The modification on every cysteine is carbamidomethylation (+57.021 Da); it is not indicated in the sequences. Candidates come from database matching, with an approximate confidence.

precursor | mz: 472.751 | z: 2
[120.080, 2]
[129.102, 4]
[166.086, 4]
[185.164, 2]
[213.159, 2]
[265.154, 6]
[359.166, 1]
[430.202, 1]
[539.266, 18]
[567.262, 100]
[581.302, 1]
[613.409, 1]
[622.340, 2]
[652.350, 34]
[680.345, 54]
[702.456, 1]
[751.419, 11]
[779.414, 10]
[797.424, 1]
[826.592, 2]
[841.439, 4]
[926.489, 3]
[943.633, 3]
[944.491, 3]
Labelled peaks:
120.080,imm F
166.086,y1
185.164,IV-CO internal
213.159,IV internal
265.154,y2
359.166,b3
430.202,b4
539.266,a5
567.262,b5
652.350,a6
680.345,b6
751.419,a7
779.414,b7
944.491,p
Putative peptide: SDRAHIVF (low) / SDRAHLVF (low)
Leucine and isoleucine cannot be told apart here.
Neutral mass: 943.487 Da

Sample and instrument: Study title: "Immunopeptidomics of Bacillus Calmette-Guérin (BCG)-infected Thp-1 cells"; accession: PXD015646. Sample details: organism: Homo sapiens infected with Mycobacterium bovis BCG; strain: THP-1; material: macrophage-like cells (PMA-differentiated); treatment: infection with BCG-GFP; extract: HLA class I-bound peptides (W6/32 immunoprecipitation); fraction: pooled odd HPLC fractions. Which protease was used? None; the peptides were measured undigested. Acquired on Orbitrap Fusion Lumos.